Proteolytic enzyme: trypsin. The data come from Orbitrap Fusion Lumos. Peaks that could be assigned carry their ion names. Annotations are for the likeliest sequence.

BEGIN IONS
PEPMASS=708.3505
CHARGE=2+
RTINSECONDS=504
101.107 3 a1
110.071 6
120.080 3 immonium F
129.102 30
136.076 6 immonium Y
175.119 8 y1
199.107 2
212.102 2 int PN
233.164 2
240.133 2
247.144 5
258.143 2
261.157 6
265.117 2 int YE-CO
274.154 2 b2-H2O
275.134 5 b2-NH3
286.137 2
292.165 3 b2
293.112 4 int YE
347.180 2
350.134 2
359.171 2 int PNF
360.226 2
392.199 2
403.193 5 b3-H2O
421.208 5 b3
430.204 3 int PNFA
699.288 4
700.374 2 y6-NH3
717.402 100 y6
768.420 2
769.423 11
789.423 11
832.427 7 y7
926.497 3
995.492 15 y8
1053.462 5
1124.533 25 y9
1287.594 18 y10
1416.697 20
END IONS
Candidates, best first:
  KYEYDPNFAIR | near certain
Modifications: none
Elemental formula: C66H94N16O19
Precursor neutral mass: 1414.686 Da